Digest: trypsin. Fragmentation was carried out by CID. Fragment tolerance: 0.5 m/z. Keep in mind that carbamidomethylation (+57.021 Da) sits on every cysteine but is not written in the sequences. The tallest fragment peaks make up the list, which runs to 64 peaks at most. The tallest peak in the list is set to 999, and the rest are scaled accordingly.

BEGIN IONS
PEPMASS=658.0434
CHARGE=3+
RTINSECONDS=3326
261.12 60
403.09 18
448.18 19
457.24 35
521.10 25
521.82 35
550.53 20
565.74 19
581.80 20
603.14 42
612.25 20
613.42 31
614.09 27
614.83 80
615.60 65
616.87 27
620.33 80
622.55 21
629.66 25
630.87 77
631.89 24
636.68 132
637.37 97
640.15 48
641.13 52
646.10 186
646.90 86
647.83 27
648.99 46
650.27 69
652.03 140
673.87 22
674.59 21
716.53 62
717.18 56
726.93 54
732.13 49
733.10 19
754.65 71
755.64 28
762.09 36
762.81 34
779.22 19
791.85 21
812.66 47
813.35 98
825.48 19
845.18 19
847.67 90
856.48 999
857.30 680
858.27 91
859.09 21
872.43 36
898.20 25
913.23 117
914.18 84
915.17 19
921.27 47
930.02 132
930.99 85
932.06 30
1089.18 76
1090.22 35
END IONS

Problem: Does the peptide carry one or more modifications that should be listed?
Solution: Yes, it has oxidation on M2.

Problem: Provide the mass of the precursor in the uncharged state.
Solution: Take the m/z, subtract 1.00728, multiply what remains by 3, and you get 1971.108 Da.

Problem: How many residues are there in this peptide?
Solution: 19 residues in total.

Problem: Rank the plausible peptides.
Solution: IM(ox)STAAQLVKPVTLELGGK
Certainty: very high, 99%

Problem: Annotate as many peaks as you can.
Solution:
652.03: p-H2O 3+
717.18: y7
813.35: y16 2+
847.67: b16-H2O 2+ or y17-H2O 2+
856.48: y17 2+ or b16 2+
930.02: y18 2+

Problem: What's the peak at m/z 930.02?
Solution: The ion y18 2+ accounts for m/z 930.02: the last 18 residues (MSTAAQLVKPVTLELGGK), charge 2+.

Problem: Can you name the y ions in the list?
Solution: y7, y16 and y18.